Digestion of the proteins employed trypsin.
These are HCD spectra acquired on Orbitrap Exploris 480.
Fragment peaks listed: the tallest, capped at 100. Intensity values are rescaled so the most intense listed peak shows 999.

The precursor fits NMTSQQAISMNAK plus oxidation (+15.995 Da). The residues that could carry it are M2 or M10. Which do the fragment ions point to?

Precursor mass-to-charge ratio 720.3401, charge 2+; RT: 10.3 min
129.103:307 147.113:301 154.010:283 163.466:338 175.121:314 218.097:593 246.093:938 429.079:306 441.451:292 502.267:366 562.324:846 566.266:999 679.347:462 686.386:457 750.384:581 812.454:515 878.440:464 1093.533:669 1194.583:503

M10 carries the modification: NMTSQQAISM(+15.99)NAK. The observation of b2 at 246.093, y5 at 566.266 and y10 at 1093.533 is consistent with M10 and inconsistent with M2.

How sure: high, 99%
Peak labels: y1-H2O = 129.103, y1 = 147.113, a2 = 218.097, b2 = 246.093, y5-CH4SO = 502.267, y5 = 566.266, y6 = 679.347, y7-CH4SO = 686.386, y7 = 750.384, y8 = 878.440, y10 = 1093.533, y11 = 1194.583